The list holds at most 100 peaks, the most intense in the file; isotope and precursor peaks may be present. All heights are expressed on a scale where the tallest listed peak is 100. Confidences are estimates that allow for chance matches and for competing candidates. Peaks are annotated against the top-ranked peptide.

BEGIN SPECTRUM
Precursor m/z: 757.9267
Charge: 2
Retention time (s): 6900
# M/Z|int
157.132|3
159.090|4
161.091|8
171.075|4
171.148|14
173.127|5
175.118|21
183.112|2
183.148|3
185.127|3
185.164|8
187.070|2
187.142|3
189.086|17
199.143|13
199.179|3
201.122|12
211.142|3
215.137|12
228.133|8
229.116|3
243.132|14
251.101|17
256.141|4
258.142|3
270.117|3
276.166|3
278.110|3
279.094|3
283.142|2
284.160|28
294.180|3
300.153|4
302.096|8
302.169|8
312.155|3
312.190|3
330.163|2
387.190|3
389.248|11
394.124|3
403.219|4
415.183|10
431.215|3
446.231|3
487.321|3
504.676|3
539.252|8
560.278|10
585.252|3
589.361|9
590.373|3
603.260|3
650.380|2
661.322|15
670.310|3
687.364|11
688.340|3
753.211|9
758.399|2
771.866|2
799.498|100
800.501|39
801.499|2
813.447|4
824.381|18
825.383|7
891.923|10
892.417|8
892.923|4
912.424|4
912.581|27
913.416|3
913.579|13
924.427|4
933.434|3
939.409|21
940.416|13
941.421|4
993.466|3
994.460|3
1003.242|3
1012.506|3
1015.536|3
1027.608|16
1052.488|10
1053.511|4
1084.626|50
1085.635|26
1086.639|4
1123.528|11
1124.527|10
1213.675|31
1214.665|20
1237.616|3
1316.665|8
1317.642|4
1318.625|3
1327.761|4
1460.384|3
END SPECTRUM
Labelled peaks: y1 +R = 175.118; y2 +T = 276.166; y3 +I = 389.248; y5 +TV = 589.361; y7 +PI = 799.498; y8 +L = 912.581; y9 +D = 1027.608; y10 +G = 1084.626; y11 +E = 1213.675; b2 +TS = 189.086; b3 +L = 302.169; b4 +E = 431.215; b6 +GD = 603.260; b2-18 = 171.075; b3-18 = 284.160; b6-18 = 585.252; a2 = 161.091; a4 = 403.219; internal-SL-28 = 173.127; internal-SL-18 = 183.112; internal-LP-28 = 183.148; internal-EG = 187.070; internal-IT-28 = 187.142; internal-SL = 201.122; internal-LP = 211.142; internal-IT = 215.137; internal-DL = 229.116; internal-LE = 243.132; internal-PIT-18 = 294.180; internal-LEG = 300.153; internal-EGD = 302.096; internal-SLE-18 = 312.155; internal-PIT = 312.190; internal-SLE = 330.163; y7 M+1 = 800.501; y7 M+2 = 801.499; y8 M+1 = 913.579; y10 M+1 = 1085.635; y10 M+2 = 1086.639
First choice: TSLEGDLPITVITR - 99%
PTMs: none | Molecular formula: C66H115N17O23 | Calculated mass: 1513.8352 Da | Error: +2.4 ppm | Share of listed intensity explained: 57% | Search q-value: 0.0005 | Order not shown by the fragments: T1-S2, P8-I9, T10-V11

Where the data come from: Cleaved with trypsin. Spectra from Q Exactive, fragmentation method HCD.